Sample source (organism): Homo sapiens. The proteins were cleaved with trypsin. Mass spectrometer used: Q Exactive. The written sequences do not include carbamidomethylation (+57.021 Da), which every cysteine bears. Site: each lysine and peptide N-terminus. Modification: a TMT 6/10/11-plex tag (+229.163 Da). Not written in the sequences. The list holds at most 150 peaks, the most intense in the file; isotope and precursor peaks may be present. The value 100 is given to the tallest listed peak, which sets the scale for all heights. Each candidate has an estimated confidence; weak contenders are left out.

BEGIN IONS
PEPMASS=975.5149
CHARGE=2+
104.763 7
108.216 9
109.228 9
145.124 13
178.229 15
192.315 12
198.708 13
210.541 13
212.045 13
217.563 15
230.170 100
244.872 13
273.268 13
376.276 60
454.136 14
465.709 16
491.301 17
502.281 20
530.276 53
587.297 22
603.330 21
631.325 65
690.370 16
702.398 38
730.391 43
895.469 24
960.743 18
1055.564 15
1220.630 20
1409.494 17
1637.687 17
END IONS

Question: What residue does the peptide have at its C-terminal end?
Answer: Lysine (K)

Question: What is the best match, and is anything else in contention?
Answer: NGETVPIDEQFDK (near certain, 99%)

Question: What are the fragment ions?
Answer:
y1: 376.276
y2: 491.301
y5: 895.469
y8: 1220.630
b3: 530.276
b4: 631.325
b5: 730.391
b8: 1055.564
a3: 502.281
a4: 603.330
a5: 702.398
cleaved tag: 230.170

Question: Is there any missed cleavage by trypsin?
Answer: Count: 0.

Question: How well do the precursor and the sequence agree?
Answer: +0.2 ppm, based on a calculated m/z of 975.5147.